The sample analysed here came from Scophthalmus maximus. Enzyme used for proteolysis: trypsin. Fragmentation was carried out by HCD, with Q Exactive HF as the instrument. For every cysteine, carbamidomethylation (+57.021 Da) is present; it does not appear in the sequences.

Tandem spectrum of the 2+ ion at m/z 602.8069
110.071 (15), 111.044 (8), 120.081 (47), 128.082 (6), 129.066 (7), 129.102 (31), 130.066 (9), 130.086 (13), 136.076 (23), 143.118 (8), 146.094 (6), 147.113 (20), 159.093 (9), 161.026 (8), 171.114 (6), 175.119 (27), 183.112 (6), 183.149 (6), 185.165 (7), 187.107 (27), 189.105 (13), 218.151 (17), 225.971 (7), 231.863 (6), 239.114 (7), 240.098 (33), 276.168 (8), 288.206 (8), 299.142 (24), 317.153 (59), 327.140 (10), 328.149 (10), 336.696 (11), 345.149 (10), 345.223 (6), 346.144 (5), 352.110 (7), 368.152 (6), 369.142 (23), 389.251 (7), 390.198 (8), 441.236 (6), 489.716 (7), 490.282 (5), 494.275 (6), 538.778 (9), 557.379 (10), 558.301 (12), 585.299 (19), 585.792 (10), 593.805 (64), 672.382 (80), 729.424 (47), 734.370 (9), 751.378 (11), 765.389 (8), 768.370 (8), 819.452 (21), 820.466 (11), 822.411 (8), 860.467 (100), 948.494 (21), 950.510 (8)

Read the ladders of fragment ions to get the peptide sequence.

With a charge of 2+, the precursor at m/z 602.8069 amounts to 1203.599 Da as a neutral molecule.

y series, C-terminal residue first, counted from water plus a proton (19.018):
y1 175.119: +156.101 = R
y2 276.168: +101.049 = T
y3 389.251: +113.083 = L/I
y5 672.382: +283.131 = possibly P + W
y6 819.452: +147.070 = F
y7 948.494: +129.042 = E
The last y ion falls 256.11 short of MH+, which corresponds to perhaps Q + Q

Together the steps give [256.11]EF[283.131]LTR, with each open stretch written as its mass. Leu and Ile weigh the same, so both are written L.

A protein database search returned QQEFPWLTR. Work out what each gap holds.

256.11 = QQ (calculated 256.117)
283.131 = PW (calculated 283.132)
Its calculated mass is 1203.604 Da, and the precursor gives 1203.599.

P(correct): 0.99
Fragment assignments:
- 672.382: y5
- 593.805: precursor-H2O^2+
- 120.081: immonium F
- 240.098: b2-NH3
- 175.119: y1
- 369.142: b3-NH3
- 948.494: y7
- 819.452: y6
- 558.301: y4-NH3
- 336.696: y5^2+
- 159.093: immonium W
- 538.778: y8^2+
- 276.168: y2
- 239.114: b2-H2O
- 389.251: y3
- 368.152: b3-H2O